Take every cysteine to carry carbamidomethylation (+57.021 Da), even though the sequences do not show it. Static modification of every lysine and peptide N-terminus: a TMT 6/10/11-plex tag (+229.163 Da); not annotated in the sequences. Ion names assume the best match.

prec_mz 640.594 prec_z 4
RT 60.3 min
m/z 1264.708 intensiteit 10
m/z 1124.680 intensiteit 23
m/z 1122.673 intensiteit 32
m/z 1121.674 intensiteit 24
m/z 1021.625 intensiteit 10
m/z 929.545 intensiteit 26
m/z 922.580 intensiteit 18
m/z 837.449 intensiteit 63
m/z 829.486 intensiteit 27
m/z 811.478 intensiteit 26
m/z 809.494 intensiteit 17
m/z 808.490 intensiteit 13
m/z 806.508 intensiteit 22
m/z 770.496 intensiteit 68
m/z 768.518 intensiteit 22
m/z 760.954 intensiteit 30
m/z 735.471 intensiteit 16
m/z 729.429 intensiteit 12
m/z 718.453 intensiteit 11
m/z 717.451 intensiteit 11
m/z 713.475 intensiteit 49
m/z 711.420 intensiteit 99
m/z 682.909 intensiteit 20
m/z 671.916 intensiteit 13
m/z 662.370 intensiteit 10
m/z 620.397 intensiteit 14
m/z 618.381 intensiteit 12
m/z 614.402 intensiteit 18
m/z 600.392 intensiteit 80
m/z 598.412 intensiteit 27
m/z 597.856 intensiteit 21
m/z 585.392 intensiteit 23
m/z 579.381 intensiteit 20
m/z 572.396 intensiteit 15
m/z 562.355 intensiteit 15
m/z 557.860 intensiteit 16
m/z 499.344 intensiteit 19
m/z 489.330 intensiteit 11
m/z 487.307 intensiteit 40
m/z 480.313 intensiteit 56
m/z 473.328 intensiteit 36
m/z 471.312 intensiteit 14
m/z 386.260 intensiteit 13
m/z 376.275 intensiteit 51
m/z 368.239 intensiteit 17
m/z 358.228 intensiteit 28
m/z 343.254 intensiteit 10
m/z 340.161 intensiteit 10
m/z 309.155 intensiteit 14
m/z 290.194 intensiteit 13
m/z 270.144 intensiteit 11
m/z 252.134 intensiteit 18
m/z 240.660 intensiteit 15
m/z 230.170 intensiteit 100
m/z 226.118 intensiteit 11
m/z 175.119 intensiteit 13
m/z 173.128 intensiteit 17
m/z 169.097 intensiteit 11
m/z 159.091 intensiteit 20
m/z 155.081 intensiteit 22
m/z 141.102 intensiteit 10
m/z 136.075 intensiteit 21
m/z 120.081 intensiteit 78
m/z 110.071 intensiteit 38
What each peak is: 376.275 -> y1; 499.344 -> b3; 598.412 -> b4; 768.518 -> b6; 110.071 -> imm H; 120.081 -> imm F; 230.170 -> cleaved tag
Proposed peptides:
- GLVVLGFPCNQFGHQENGK (60%)
Precursor neutral mass: 2558.347 Da
Apparently also in the isolation window: LHVVGAPGGQSLSLSLDDLHKFPK/5 at m/z 641.38, with 473.328 -> y2; 480.313 -> b2; 579.381 -> b3; 620.397 -> y3; 735.471 -> b5; 806.508 -> b6

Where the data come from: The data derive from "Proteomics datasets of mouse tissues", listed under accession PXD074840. Source species: Mus musculus. Recorded for this sample: strain: C57BL/6N; sex: male and female mixed in TMT set. The proteins had been digested by trypsin. Acquisition: HCD on Orbitrap Exploris 240.